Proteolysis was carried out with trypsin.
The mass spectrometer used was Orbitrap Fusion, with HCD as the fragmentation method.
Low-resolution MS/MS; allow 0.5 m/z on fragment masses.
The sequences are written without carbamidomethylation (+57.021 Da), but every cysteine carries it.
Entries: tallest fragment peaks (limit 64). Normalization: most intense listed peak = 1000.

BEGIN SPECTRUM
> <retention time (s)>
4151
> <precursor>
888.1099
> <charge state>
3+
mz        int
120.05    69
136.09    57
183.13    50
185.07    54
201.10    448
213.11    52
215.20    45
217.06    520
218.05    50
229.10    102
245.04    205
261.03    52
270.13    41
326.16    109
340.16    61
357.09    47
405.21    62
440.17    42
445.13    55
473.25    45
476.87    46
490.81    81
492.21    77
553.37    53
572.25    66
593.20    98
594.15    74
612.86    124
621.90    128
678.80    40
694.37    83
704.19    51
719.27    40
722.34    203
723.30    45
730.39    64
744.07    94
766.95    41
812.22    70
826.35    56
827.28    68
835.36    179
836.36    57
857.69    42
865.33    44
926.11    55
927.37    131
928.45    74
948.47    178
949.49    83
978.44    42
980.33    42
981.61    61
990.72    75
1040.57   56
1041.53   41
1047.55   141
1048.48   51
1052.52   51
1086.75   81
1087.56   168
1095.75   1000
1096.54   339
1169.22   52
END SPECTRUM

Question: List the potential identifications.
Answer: DLPFPLENQHNFYVLIETSGSNK
Estimated probability: 0.99

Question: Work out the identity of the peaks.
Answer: 1095.75 = y19++ | 201.10 = a2 | 722.34 = y7 | 835.36 = y8 | 948.47 = y9 | 1047.55 = y10 | 326.16 = b3 | 229.10 = b2 | 593.20 = y6 | 949.49 = y9 13C | 492.21 = y5 | 120.05 = imm. F | 405.21 = y4 | 136.09 = imm. Y | 836.36 = y8 13C | 926.11 = y16++ | 1169.22 = y20++ | 1048.48 = y10 13C | 723.30 = y7 13C | 473.25 = b4

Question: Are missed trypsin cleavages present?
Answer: No.

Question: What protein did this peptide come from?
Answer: D-2-hydroxyglutarate--pyruvate transhydrogenase DLD3 (DLD3, P39976), residues 295 to 317.

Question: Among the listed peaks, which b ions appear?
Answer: b2, b3 and b4.

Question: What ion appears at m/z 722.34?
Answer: The peak at m/z 722.34 belongs to y7, i.e. the last 7 residues (ETSGSNK), charge 1+.